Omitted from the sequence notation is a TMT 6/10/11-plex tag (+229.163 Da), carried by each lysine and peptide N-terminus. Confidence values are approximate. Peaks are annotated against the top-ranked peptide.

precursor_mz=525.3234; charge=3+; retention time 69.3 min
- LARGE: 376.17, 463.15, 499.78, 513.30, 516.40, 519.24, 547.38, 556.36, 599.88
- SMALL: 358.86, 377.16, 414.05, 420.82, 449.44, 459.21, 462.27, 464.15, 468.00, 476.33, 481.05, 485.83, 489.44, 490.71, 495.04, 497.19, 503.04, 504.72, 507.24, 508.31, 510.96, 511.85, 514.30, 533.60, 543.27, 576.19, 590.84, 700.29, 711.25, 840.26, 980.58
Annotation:
- y1, 376.17
- y2, 463.15
- y3, 576.19
- y8^2, 516.40
- b3, 543.27
- b5, 711.25
- b6, 840.26
- b6^2, 420.82
- b8^2, 499.78
- b9^2, 556.36
- b10^2, 599.88
- y8-H2O^2, 507.24
- b8-H2O^2, 490.71
- b9-H2O^2, 547.38
- prec-H2O^3, 519.24
- y1+i, 377.16
- y2+i, 464.15
Possible peptides: {"SLIPAEGTLSK": "secure"}
Precursor error: -0.6 ppm | Cleavages seen: 6 of 10 | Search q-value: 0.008 | Measured neutral mass: 1572.948 Da

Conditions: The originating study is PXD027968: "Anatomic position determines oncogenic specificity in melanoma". organism=Homo sapiens. Sample conditions: strain: WM3918; material: melanoma cells; genotype: CRKL overexpression; extract: anti-V5 immunoprecipitation; multiplexed groups: V5-tagged CRKL bait (6 replicates) and untagged CRKL control (5 replicates). The proteins had been digested by trypsin. Mass spectrometer: Orbitrap Fusion Lumos. Fragmentation method: CID. Fragment masses are of low resolution, good to about 0.5 m/z.